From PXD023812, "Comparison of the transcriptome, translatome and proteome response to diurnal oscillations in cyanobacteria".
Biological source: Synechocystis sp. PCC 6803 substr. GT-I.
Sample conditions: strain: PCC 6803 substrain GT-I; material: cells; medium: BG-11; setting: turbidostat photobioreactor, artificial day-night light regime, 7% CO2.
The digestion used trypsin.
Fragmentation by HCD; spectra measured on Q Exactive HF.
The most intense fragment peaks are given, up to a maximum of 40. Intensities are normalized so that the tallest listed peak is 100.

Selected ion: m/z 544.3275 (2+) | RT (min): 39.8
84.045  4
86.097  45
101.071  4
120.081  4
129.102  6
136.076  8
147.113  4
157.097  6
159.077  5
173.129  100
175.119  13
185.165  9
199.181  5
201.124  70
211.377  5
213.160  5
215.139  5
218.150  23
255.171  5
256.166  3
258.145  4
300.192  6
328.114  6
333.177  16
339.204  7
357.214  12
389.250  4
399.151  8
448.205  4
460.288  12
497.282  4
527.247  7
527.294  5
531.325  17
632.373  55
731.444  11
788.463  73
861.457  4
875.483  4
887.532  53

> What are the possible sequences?
SIVGVTAAITR
Estimated probability: 0.99

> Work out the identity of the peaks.
173.129,a2
788.463,y8
201.124,b2
632.373,y6
887.532,y9
86.097,L/I immonium
531.325,y5
175.119,y1
357.214,b4
460.288,y4
731.444,y7
185.165,internal-IV-CO
339.204,b4-H2O
300.192,b3
157.097,internal-VG
129.102,internal-VG-CO
215.139,internal-IT
213.160,internal-IV
389.250,y3
258.145,internal-GVT
256.166,internal-VGV

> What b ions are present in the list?
b2, b3 and b4.

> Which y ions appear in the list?
y1, y3, y4, y5, y6, y7, y8 and y9.